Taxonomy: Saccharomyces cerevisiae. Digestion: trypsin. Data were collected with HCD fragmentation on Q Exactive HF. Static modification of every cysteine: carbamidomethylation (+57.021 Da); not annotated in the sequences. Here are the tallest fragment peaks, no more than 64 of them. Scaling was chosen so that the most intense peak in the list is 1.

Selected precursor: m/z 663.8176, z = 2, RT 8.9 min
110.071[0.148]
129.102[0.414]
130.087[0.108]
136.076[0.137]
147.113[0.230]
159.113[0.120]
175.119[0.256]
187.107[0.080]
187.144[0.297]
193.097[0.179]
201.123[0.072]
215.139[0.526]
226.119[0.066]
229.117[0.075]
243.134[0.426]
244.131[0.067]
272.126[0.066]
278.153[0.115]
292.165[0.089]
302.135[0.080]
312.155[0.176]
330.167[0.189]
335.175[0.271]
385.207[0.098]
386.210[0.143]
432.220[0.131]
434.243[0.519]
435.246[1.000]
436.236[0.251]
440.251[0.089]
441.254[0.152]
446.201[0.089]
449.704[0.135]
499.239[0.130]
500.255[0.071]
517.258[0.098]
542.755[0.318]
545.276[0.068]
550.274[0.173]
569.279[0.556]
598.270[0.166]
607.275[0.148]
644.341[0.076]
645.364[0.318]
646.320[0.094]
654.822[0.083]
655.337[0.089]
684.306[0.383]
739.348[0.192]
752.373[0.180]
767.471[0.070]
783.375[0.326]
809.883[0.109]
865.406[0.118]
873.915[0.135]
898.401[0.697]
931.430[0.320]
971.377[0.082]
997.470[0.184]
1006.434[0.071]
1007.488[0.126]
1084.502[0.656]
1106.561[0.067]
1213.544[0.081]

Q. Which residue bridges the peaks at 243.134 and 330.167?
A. The gap is 87.033, which matches serine (S), residue mass 87.032.

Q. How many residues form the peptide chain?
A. The peptide has 12 residues.

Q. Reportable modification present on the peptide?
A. No, none to report.

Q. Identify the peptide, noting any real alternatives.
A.
1. LESVDVDHEAGR, high

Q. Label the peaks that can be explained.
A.
  898.401 y8
  1084.502 y10
  569.279 y5
  215.139 a2
  243.134 b2
  684.306 y6
  783.375 y7
  542.755 y10^2
  175.119 y1
  330.167 b3
  997.470 y9
  312.155 b3-H2O
  598.270 y11-H2O^2
  607.275 y11^2
  110.071 imm(H)
  449.704 y8^2
  432.220 y4
  499.239 y9^2
  159.113 int. SV-CO
  1213.544 y11
  302.135 int. SVD
  187.107 int. SV

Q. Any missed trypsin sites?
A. Missed sites: 0.